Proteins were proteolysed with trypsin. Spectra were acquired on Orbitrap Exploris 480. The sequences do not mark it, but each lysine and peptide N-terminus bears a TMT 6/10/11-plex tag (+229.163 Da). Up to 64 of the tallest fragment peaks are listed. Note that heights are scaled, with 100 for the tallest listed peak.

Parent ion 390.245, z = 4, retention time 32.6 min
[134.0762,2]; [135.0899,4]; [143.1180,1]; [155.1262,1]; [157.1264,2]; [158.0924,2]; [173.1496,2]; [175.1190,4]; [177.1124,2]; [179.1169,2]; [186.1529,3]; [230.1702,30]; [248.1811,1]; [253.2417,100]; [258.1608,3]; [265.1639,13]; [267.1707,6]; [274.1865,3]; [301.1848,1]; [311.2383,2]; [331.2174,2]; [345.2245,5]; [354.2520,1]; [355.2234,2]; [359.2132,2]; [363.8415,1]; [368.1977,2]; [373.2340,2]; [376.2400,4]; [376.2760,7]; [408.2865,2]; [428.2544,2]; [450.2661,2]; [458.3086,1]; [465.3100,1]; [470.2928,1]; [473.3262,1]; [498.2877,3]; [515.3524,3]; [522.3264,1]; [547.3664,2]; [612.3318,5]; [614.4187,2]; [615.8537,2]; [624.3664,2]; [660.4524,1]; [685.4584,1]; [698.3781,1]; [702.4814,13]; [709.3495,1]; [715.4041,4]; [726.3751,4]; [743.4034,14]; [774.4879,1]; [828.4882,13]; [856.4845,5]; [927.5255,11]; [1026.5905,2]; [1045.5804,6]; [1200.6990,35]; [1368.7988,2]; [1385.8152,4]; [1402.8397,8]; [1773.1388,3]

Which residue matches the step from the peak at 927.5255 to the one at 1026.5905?
A gap of 99.0650 fits valine (V), residue mass 99.0684.

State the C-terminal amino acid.
It is lysine (K).

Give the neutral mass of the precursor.
1556.951 Da, i.e. (m/z − 1.00728) × 4.

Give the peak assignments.
376.2760 is y1 +K, 702.4814 is y4 +AVR, 408.2865 is y5++ +I, 465.3100 is y6++ +N, 522.3264 is y7++ +N, 359.2132 is b1 +E, 258.1608 is b2++ +R, 743.4034 is b4 +NN, 856.4845 is b5 +I, 927.5255 is b6 +A, 1026.5905 is b7 +V, 515.3524 is y2-NH3, 614.4187 is y3-NH3, 685.4584 is y4-NH3, 498.2877 is b2-NH3, 612.3318 is b3-NH3, 726.3751 is b4-NH3, 331.2174 is a1, 715.4041 is a4, 828.4882 is a5, 230.1702 is whole tag

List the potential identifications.
ERNNIAVRK, probability 99%